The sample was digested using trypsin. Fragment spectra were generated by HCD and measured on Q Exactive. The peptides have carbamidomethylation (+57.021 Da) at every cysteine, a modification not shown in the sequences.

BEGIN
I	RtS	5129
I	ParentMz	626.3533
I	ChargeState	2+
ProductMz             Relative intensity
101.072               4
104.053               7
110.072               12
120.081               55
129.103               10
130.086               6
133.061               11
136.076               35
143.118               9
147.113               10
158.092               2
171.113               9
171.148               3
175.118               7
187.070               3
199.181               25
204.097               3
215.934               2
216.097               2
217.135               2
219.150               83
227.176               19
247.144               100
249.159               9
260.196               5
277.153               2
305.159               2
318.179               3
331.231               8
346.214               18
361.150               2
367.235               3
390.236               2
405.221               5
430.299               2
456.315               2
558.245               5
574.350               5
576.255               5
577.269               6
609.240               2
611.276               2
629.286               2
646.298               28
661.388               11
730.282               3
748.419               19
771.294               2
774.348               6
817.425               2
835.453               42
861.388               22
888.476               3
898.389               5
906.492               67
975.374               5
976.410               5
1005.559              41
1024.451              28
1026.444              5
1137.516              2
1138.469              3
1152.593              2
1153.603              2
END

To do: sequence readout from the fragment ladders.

The neutral mass of the precursor (m/z 626.3533, 2+) is 1250.692 Da.

From the C-terminus, the y series, with water plus one proton (19.018) as its origin:
y1 147.113: +128.095 = K
y2 260.196: +113.083 = L/I
y3 331.231: +71.035 = A
y4 430.299: +99.068 = V
y6 574.350: +144.051 = tentatively G + S, order unknown
y7 661.388: +87.038 = S
y8 748.419: +87.031 = S
y9 835.453: +87.034 = S
y10 906.492: +71.039 = A
y11 1005.559: +99.067 = V
From the end of the y ladder to the whole peptide (MH+): 246.14 = tentatively F + V, order unknown

b series, read from the N-terminus, beginning at a proton (1.007):
b2 247.144: +246.137 = tentatively F + V, order unknown
b3 346.214: +99.070 = V

Result: [gap 246.137]VASSS[gap 144.051]VALK, incomplete where a mass is shown. L stands for leucine or isoleucine, which have the same mass.

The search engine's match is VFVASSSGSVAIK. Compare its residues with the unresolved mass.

The gap of 246.137 is VF, calculated 246.137.
The gap of 144.051 is GS, calculated 144.053.
The whole peptide comes to 1250.687 Da, against 1250.692 measured.

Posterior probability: 99%
Marked peaks: {"120.081": "immonium F", "129.103": "y1-H2O", "130.086": "y1-NH3", "143.118": "internal-VA-CO", "147.113": "y1", "171.113": "internal-VA", "219.150": "a2", "247.144": "b2", "260.196": "y2", "318.179": "internal-FVA", "331.231": "y3", "346.214": "b3", "430.299": "y4", "574.350": "y6", "661.388": "y7", "748.419": "y8", "835.453": "y9", "888.476": "y10-H2O", "906.492": "y10", "1005.559": "y11"}